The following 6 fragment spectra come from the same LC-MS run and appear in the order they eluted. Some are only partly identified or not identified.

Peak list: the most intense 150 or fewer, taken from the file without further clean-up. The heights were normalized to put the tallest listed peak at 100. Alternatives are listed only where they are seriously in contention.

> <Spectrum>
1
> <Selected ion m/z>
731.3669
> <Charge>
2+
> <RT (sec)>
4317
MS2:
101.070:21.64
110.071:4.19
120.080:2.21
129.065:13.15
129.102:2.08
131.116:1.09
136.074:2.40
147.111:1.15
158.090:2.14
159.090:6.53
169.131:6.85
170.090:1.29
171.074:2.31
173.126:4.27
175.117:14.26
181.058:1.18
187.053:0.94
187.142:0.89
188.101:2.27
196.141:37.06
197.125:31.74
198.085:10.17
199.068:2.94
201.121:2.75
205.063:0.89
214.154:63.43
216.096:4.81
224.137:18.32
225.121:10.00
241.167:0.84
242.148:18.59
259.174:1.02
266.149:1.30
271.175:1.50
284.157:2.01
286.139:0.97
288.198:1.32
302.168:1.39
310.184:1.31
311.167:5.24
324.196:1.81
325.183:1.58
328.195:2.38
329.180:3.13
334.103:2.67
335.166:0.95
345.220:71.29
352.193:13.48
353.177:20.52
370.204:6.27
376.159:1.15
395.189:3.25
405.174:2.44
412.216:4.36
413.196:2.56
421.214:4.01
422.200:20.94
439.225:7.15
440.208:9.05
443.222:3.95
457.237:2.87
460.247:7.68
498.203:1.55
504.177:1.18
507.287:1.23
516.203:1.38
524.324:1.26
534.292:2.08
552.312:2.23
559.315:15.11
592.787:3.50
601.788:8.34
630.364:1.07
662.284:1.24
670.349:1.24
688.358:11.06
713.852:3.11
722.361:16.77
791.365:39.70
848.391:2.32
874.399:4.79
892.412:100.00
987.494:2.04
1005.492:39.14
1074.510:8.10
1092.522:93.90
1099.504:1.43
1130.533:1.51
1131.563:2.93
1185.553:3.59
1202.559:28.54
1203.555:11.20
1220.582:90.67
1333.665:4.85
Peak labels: 175.12 = y1 | 288.20 = y2 | 345.22 = y3 | 460.25 = y4 | 559.32 = y5 | 688.36 = y6 | 791.37 = y7 | 892.41 = y8 | 1005.49 = y9 | 1092.52 = y10 | 1220.58 = y11 | 1333.67 = y12 | 242.15 = b2 | 370.20 = b3 | 457.24 = b4 | 158.09 = y1-NH3 | 271.18 = y2-NH3 | 328.20 = y3-NH3 | 443.22 = y4-NH3 | 670.35 = y6-H2O | 874.40 = y8-H2O | 1074.51 = y10-H2O | 1202.56 = y11-H2O | 601.79 = y11-H2O 2+ | 224.14 = b2-H2O | 225.12 = b2-NH3 | 352.19 = b3-H2O | 353.18 = b3-NH3 | 439.23 = b4-H2O | 440.21 = b4-NH3 | 552.31 = b5-H2O | 1099.50 = b10-H2O | 101.07 = a1 | 214.15 = a2 | 722.36 = parent-H2O 2+ | 173.13 = SL-CO internal | 187.05 = TC-H2O internal | 188.10 = QS-CO internal | 198.09 = QS-H2O internal | 201.12 = SL internal | 205.06 = TC internal | 216.10 = QS internal | 284.16 = SLT-H2O internal | 286.14 = DGL internal | 302.17 = SLT internal | 311.17 = IQS-H2O internal | 329.18 = IQS internal | 334.10 = TCE internal | 405.17 = SLTC internal | 1203.56 = y11-H2O isotope
Candidates:
1) QIQSLTCEVDGLR, probability 0.99
Error: -6.9 ppm
Organism: Mus musculus

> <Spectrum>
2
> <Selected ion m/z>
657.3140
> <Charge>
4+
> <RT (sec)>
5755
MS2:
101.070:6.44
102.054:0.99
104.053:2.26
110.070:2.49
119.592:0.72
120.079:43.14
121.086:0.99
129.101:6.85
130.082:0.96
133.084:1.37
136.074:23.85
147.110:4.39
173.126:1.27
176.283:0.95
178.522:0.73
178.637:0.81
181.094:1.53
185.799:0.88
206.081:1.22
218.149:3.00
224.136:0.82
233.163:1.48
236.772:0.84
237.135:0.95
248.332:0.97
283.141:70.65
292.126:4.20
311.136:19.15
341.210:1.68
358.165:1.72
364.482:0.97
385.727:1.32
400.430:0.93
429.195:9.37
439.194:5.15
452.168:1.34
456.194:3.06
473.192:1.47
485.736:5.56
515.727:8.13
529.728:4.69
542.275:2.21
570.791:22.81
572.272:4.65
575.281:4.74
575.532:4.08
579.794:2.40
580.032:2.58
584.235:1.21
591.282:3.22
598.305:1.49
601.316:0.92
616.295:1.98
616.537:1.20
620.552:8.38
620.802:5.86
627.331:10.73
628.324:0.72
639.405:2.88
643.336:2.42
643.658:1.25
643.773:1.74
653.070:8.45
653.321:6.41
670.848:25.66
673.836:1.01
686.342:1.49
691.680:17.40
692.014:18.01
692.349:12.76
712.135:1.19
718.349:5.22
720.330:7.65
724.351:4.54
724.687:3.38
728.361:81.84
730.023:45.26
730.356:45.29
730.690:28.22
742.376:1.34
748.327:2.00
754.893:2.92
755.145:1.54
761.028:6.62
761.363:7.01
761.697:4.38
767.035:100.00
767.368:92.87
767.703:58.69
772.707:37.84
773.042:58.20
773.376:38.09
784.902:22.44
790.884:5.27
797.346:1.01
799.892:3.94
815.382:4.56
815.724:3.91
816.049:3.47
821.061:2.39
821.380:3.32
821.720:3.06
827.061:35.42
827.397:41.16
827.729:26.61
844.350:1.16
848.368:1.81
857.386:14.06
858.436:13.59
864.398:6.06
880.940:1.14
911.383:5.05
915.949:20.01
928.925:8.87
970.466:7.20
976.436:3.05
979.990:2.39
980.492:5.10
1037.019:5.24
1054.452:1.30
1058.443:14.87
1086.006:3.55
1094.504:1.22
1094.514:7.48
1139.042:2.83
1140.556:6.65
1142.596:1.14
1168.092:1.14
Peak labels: 147.11 = y1 | 218.15 = y2 | 591.28 = y5 | 720.33 = y6 | 857.39 = y7 | 429.20 = y7 2+ | 970.47 = y8 | 485.74 = y8 2+ | 542.28 = y9 2+ | 570.79 = y10 2+ | 627.33 = y11 2+ | 670.85 = y12 2+ | 728.36 = y13 2+ | 784.90 = y14 2+ | 858.44 = y15 2+ | 915.95 = y16 2+ | 979.99 = y17 2+ | 1037.02 = y18 2+ | 691.68 = y18 3+ | 730.02 = y19 3+ | 772.71 = y20 3+ | 827.06 = y21 3+ | 620.55 = y21 4+ | 311.14 = b2 | 439.19 = b3 | 911.38 = b7 | 456.19 = b7 2+ | 1058.44 = b8 | 529.73 = b8 2+ | 129.10 = y1-H2O | 1086.01 = y19-NH3 2+ | 283.14 = a2 | 292.13 = YQ internal | 473.19 = N(deam)NKD internal | 101.07 = immonium Q | 102.05 = immonium E | 104.05 = immonium M | 110.07 = immonium H | 120.08 = immonium F | 136.07 = immonium Y | 620.80 = y21 4+ isotope | 692.01 = y18 3+ isotope | 692.35 = y18 3+ 2nd isotope | 730.36 = y19 3+ isotope | 730.69 = y19 3+ 2nd isotope | 773.04 = y20 3+ isotope | 773.38 = y20 3+ 2nd isotope | 827.40 = y21 3+ isotope | 827.73 = y21 3+ 2nd isotope | 980.49 = y17 2+ isotope
Candidates:
1) FYQN(deam)NKDFIDSLGLLHEQNMAK, probability 0.75
2) FYQNN(deam)KDFIDSLGLLHEQNMAK, probability 0.20
The site of the modification is ambiguous.
Organism: Mus musculus

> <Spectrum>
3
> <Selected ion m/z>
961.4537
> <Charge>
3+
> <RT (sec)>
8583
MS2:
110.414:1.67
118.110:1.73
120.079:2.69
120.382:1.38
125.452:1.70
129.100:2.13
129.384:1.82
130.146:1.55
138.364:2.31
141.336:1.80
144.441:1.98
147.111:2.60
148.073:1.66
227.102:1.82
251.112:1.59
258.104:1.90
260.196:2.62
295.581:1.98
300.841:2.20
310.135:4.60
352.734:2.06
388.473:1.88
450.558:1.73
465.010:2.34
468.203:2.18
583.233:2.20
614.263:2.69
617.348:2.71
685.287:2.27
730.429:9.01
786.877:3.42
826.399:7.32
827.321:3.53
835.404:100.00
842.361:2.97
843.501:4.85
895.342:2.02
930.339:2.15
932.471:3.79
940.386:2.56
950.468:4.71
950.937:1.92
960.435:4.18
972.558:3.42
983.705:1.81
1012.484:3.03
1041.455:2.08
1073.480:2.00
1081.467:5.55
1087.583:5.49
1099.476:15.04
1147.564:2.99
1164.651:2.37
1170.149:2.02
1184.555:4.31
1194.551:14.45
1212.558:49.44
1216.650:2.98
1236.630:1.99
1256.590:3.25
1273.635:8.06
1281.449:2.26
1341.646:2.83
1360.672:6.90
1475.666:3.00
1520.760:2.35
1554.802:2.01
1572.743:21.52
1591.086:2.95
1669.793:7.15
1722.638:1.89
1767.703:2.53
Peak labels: 147.11 = y1 | 260.20 = y2 | 617.35 = y5 | 730.43 = y6 | 843.50 = y7 | 972.56 = y8 | 1087.58 = y9 | 1273.64 = y11 | 1360.67 = y12 | 1572.74 = y14 | 786.88 = y14 2+ | 1669.79 = y15 | 835.40 = y15 2+ | 258.10 = b3 | 950.47 = b9 | 1099.48 = b10 | 1212.56 = b11 | 129.10 = y1-H2O | 1256.59 = y11-NH3 | 826.40 = y15-H2O 2+ | 468.20 = b5-H2O | 932.47 = b9-H2O | 1081.47 = b10-H2O | 1194.55 = b11-H2O | 310.14 = PPD internal | 583.23 = PPDSGE internal
Candidates:
1) EAGLDITHIC(mmts)LPPDSGEDEIIDEILK at M+1, probability 0.99
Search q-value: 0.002
Organism: Mus musculus

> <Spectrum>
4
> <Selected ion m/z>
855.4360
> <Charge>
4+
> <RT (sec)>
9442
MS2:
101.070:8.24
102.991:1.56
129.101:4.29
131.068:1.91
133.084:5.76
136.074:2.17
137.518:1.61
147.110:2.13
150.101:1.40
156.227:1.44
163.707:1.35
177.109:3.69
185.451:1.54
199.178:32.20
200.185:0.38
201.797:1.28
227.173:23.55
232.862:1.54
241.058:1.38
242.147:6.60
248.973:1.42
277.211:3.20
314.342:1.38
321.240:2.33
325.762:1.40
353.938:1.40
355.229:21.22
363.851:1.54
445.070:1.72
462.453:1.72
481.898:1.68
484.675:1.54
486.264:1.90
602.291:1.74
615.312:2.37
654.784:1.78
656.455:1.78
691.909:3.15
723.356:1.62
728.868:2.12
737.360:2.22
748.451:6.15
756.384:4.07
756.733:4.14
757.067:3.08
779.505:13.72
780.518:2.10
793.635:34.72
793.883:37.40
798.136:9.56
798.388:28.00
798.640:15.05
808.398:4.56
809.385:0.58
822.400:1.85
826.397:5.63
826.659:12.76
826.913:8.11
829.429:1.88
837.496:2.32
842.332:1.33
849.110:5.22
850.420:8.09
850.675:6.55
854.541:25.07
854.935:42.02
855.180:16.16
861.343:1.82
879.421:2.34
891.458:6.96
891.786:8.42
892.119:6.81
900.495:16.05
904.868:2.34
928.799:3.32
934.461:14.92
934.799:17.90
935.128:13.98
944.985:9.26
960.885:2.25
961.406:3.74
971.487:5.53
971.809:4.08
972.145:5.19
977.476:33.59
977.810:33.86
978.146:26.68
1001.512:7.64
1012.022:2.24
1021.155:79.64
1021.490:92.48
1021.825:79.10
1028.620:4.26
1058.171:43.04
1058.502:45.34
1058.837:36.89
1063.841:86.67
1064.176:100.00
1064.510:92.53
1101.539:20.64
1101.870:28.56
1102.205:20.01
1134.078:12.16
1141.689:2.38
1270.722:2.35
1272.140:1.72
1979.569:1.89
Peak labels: 147.11 = y1 | 900.50 = y8 | 1141.69 = y10 | 691.91 = y12 2+ | 748.45 = y13 2+ | 944.99 = y16 2+ | 1001.51 = y17 2+ | 1134.08 = y19 2+ | 756.38 = y19 3+ | 1272.14 = y21 2+ | 891.46 = y22 3+ | 934.46 = y23 3+ | 977.48 = y24 3+ | 1021.16 = y25 3+ | 1063.84 = y26 3+ | 798.14 = y26 4+ | 1101.54 = y27 3+ | 227.17 = b2 | 355.23 = b3 | 486.26 = b4 | 615.31 = b5 | 129.10 = y1-H2O | 199.18 = a2 | 850.42 = parent-NH3 4+ | 242.15 = LQ internal | 101.07 = immonium Q | 136.07 = immonium Y | 798.39 = y26 4+ isotope | 798.64 = y26 4+ 2nd isotope | 850.68 = parent-NH3 4+ isotope | 891.79 = y22 3+ isotope | 892.12 = y22 3+ 2nd isotope | 934.80 = y23 3+ isotope | 935.13 = y23 3+ 2nd isotope | 977.81 = y24 3+ isotope | 978.15 = y24 3+ 2nd isotope | 1021.49 = y25 3+ isotope | 1021.83 = y25 3+ 2nd isotope | 1064.18 = y26 3+ isotope | 1064.51 = y26 3+ 2nd isotope | 1101.87 = y27 3+ isotope | 1102.21 = y27 3+ 2nd isotope
Candidates:
1) ILQMEEEYIHQLC(mmts)EDIIQLKPDVVITEK at M+3, probability 0.90
Organism: Mus musculus

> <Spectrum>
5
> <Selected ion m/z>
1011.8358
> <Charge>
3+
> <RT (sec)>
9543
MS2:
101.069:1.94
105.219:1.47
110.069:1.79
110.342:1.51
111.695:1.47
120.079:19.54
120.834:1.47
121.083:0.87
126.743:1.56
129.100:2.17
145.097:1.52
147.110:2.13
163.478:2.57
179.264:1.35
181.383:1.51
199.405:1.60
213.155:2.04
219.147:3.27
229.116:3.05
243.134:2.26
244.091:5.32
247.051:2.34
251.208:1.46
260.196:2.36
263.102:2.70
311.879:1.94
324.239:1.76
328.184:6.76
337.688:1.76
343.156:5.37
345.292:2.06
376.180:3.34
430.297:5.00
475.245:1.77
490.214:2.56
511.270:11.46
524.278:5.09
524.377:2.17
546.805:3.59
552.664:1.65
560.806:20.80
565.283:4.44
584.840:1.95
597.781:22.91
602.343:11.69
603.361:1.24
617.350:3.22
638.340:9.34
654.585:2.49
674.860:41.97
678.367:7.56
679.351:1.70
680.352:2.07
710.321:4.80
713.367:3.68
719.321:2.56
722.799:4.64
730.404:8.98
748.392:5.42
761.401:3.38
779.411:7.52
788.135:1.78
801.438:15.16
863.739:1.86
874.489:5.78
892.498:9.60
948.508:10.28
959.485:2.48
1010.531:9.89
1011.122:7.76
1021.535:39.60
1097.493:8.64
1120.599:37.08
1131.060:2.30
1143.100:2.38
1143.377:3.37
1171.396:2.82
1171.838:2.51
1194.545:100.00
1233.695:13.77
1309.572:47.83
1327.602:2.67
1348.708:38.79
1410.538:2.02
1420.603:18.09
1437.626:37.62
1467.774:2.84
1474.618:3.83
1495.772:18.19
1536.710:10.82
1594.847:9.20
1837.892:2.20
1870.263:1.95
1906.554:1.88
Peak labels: 147.11 = y1 | 260.20 = y2 | 430.30 = y4 | 602.34 = y6 | 730.40 = y7 | 801.44 = y8 | 948.51 = y9 | 1097.49 = y10 | 1194.55 = y11 | 597.78 = y11 2+ | 1309.57 = y12 | 1437.63 = y13 | 719.32 = y13 2+ | 1536.71 = y14 | 565.28 = b4 | 678.37 = b5 | 779.41 = b6 | 892.50 = b7 | 1021.54 = b8 | 511.27 = b8 2+ | 1120.60 = b9 | 560.81 = b9 2+ | 1233.70 = b10 | 617.35 = b10 2+ | 1348.71 = b11 | 674.86 = b11 2+ | 1495.77 = b12 | 748.39 = b12 2+ | 1594.85 = b13 | 129.10 = y1-H2O | 713.37 = y7-NH3 | 1420.60 = y13-NH3 | 710.32 = y13-H2O 2+ | 761.40 = b6-H2O | 874.49 = b7-H2O | 959.49 = b16-NH3 2+ | 213.16 = VL internal | 229.12 = EV internal | 244.09 = QD internal | 328.18 = VLD internal | 343.16 = VQD internal | 376.18 = LDF internal | 101.07 = immonium Q | 110.07 = immonium H | 120.08 = immonium F | 121.08 = immonium F isotope
Candidates:
1) LWHQLTLEVLDFVQDPC(mmts)FAQGDGLIK at M+2, probability 0.99
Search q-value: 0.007
Organism: Mus musculus

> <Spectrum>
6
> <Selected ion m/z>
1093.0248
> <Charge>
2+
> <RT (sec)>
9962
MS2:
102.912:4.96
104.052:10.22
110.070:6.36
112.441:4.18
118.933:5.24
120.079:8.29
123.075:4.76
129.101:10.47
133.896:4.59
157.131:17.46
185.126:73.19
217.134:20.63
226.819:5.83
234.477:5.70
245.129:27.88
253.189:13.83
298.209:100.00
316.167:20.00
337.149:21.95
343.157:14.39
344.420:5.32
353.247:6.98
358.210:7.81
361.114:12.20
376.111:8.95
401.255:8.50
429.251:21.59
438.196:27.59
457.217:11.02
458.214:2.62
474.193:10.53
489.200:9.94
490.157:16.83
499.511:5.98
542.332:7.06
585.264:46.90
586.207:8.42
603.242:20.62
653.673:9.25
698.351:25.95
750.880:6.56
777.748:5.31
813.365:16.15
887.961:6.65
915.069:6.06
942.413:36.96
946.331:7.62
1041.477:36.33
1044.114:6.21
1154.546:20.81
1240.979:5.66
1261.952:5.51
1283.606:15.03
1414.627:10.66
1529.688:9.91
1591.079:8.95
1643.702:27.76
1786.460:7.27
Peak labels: 337.15 = y3 | 438.20 = y4 | 585.26 = y5 | 698.35 = y6 | 813.37 = y7 | 942.41 = y8 | 1041.48 = y9 | 1154.55 = y10 | 1283.61 = y11 | 1414.63 = y12 | 1529.69 = y13 | 1643.70 = y14 | 185.13 = b2 | 298.21 = b3 | 429.25 = b4 | 542.33 = b5 | 129.10 = y1-H2O | 157.13 = a2 | 401.26 = a4 | 217.13 = LM-CO internal | 245.13 = LM internal | 316.17 = ALM internal | 343.16 = LND internal | 358.21 = LML internal | 361.11 = NDM internal | 376.11 = DME internal | 474.19 = MLND internal | 490.16 = NDME internal | 104.05 = immonium M | 120.08 = immonium F
Candidates:
1) LALMLNDMELVEDIFTSCK, probability 0.99
Error: -7.6 ppm
Organism: Mus musculus

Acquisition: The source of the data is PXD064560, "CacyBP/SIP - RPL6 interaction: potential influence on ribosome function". The biological material was derived from Mus musculus. The study asks whether CacyBP/SIP interacts with ribosomal proteins and affects ribosome function. FLAG-tagged CacyBP/SIP, or empty FLAG vector as control, was expressed in mouse neuroblastoma NB2a cells, immunoprecipitated with anti-FLAG resin, and co-purifying proteins were identified by mass spectrometry. Sample details: strain: NB2a neuroblastoma cell line; material: cell lysate. For digestion, trypsin was used.